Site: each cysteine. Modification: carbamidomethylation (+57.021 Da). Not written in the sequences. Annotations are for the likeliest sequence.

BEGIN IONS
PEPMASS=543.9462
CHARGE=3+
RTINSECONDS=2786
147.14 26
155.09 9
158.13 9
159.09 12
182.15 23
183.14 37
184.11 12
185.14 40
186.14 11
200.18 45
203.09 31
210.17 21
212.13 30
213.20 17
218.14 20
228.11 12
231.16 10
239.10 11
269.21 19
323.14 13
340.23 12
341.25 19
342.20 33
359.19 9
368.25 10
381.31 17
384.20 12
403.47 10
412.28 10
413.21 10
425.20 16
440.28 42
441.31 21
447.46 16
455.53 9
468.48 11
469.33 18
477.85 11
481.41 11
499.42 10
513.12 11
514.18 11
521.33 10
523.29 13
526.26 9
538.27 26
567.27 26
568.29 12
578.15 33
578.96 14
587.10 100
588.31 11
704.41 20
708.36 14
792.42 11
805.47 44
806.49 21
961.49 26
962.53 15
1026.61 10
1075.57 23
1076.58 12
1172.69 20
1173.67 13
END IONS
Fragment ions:
147.14  y1 +K
218.14  y2 +A
381.31  y3 +Y
567.27  y4 +W
704.41  y5 +H
805.47  y6 +T
403.47  y6²⁺
961.49  y8 +GV
481.41  y8²⁺
1075.57  y9 +N
1172.69  y10 +P
587.10  y10²⁺
228.11  b2 +QV
359.19  b3 +M
413.21  b8²⁺
210.17  b2-H2O
341.25  b3-H2O
342.20  b3-NH3
440.28  b4-H2O
708.36  b7-H2O
523.29  b10-H2O²⁺
200.18  a2 or y2-H2O
159.09  immonium W
568.29  y4 13C
806.49  y6 13C
962.53  y8 13C
1076.58  y9 13C
1173.67  y10 13C
Candidate: QVMVPNGVTHWYAK
Assignment confidence: 0.99
Chemical formula: C75H112N20O19S; Monoisotopic mass: 1628.8133 Da; Cleavages seen: 11 of 13; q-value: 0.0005; Protein: Acetyl-CoA carboxylase, putative (Tb08.10K10.720, Q57YR7); Protein positions: 1726-1739; Species: Trypanosoma brucei

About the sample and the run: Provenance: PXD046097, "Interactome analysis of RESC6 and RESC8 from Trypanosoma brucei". Material from Trypanosoma brucei was analysed. Experimental condition: strain: procyclic form 29-13; material: mitochondrial extract; extract: streptavidin pulldown of biotinylated proteins; genotype: RESC6-TurboID, RESC14 RNAi. Protease used: trypsin. Instrument: Orbitrap Fusion Lumos (fragmentation by HCD). Fragment tolerance: 0.5 m/z.